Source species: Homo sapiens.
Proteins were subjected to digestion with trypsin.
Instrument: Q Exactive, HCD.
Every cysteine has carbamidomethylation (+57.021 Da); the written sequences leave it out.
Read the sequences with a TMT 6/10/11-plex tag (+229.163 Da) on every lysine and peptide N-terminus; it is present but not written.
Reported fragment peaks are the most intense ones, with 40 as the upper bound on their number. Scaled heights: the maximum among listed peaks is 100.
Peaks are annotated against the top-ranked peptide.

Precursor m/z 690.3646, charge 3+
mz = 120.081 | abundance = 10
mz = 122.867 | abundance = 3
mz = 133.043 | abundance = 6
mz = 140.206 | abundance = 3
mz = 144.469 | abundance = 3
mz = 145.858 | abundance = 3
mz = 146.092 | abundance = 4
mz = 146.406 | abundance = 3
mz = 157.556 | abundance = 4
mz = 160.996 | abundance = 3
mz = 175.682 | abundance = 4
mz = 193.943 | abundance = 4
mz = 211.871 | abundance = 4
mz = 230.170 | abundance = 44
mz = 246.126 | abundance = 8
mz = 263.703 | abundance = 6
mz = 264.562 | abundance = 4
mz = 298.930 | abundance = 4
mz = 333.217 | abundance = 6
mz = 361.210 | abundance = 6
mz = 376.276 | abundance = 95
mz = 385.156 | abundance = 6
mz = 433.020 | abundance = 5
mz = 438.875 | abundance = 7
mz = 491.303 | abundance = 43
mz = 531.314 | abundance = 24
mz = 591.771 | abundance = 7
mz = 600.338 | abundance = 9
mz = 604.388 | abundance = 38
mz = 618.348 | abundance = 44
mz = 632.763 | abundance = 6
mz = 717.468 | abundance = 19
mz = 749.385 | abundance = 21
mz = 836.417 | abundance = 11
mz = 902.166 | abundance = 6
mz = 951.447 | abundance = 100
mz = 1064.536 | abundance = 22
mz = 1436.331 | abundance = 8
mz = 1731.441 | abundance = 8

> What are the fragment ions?
y1: 376.276
y2: 491.303
y3: 604.388
y4: 717.468
b1: 361.210
b3: 531.314
b4: 618.348
b5: 749.385
b6: 836.417
b7: 951.447
b8: 1064.536
b4-H2O: 600.338
a1: 333.217
C(cam) immonium: 133.043
intact tag: 230.170

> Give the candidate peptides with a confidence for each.
MGISMSDIQCLLDK [0.99]

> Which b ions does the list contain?
b1, b3, b4, b5, b6, b7 and b8.

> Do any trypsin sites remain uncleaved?
Count: 0.